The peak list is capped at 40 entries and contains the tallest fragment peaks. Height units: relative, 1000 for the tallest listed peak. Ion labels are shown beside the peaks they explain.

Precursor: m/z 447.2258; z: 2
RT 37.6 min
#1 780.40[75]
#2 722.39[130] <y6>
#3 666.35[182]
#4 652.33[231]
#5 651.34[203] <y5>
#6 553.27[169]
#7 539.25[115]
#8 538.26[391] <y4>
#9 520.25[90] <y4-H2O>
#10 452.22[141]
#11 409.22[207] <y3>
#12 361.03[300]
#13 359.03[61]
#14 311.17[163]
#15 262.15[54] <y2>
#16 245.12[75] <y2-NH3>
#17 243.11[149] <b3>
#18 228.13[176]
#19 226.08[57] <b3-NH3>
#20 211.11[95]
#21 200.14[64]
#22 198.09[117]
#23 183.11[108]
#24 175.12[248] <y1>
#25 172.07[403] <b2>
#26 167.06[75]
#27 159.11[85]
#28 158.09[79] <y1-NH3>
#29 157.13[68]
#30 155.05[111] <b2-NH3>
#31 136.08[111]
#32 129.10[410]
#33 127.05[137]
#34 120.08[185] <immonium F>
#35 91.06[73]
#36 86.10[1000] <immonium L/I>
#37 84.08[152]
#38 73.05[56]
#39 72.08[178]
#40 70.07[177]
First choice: GNALEFSR [0.99]
Modifications: none; Formula: C38H60N12O13; Monoisotopic mass: 892.4403 Da; Share of listed intensity explained: 49%; Cleavages seen: 6 of 7; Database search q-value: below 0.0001; Protein match: Reelin (DPMN_131701, A0A9D4FR46); Protein's organism: Dreissena polymorpha

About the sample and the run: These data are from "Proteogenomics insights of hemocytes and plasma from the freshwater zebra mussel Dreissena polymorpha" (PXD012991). The sample was sourced from Dreissena polymorpha. Enzymatic digestion was performed using trypsin. Spectra were acquired on Q Exactive.